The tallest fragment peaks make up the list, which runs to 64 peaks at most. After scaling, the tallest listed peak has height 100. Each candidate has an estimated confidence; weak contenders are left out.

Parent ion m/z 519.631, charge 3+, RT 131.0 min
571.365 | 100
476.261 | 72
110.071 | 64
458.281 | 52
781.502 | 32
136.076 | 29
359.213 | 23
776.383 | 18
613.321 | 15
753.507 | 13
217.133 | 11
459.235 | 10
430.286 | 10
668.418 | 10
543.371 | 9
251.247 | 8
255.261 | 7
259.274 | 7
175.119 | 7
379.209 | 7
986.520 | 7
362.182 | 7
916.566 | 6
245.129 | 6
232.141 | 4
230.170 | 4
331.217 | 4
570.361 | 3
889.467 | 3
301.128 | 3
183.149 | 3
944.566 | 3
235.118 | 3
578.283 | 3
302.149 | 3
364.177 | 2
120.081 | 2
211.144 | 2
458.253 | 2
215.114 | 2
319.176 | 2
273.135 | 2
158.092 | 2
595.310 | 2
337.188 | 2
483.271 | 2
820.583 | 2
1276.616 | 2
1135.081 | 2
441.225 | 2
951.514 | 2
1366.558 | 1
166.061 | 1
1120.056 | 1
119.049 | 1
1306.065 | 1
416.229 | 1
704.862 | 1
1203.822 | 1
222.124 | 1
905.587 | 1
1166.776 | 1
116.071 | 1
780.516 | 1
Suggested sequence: (tmt)-EVLPLYHPFGR 99%
Formula: C72[13C]4H114N17[15N]O17 | Calculated mass: 1555.8714 Da | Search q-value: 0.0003 | Residues whose order the peaks leave open: none
Matched peaks: 571.365 b3; 476.261 y4; 110.071 imm H; 458.281 b2; 781.502 b5; 136.076 imm Y; 359.213 b1; 776.383 y6; 613.321 y5; 753.507 a5; 217.133 internal PF-CO; 459.235 y4-NH3; 430.286 a2; 668.418 b4; 543.371 a3; 175.119 y1; 379.209 y3; 986.520 y8; 362.182 y3-NH3; 916.566 a6; 245.129 internal PF; 232.141 y2; 230.170 cleaved tag; 331.217 a1; 889.467 y7; 301.128 internal YH; 183.149 internal LP-CO; 944.566 b6; 235.118 internal HP; 302.149 internal PFG; 120.081 imm F; 211.144 internal LP; 458.253 y4-H2O; 215.114 y2-NH3; 273.135 internal YH-CO; 158.092 y1-NH3

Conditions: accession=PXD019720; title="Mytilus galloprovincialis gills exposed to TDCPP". The sample was obtained from Mytilus galloprovincialis. Experimental condition: run type: fraction series; material: gills; mixed conditions: control, solvent control (acetone) and TDCPP 10 µg/L at 7 and 28 days; extract: high pH reversed-phase peptide fraction; fraction: fraction 6. Protease for the digest: trypsin. The mass spectrometer was LTQ Orbitrap Elite.